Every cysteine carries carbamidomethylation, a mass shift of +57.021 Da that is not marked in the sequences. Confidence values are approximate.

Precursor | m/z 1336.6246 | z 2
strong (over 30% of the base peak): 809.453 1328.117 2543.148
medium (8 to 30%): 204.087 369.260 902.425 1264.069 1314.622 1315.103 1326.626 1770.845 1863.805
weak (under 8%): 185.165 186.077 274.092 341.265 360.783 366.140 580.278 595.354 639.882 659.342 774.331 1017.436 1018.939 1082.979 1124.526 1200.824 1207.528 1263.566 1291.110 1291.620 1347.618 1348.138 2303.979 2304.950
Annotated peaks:
a2 185.165
a3 341.265
b3 369.260
b5 595.354
y5 659.342
b7 809.453
y7 902.425
y8 1017.436
b18++ 1082.979
b21++ 1263.566
p-NH3++ 1328.117
b15 1770.845
y15 1863.805
y19 2303.979
Best candidate: LVRPEVDVMCTAFHDNEETFLK plus a sodium ion in place of a proton (+21.982 Da), site not determined
Confidence: 0.40
Runners-up: n/a
Observed mass: 2671.235 Da

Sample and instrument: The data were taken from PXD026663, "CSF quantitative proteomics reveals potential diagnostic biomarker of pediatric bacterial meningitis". The sample was obtained from Homo sapiens. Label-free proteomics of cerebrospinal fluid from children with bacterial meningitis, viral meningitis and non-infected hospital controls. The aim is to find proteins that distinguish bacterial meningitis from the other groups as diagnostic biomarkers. The digesting enzyme was trypsin. MS/MS acquired on Q Exactive. Fragment m/z values are singly charged equivalents where a charge could be assigned, and as recorded otherwise.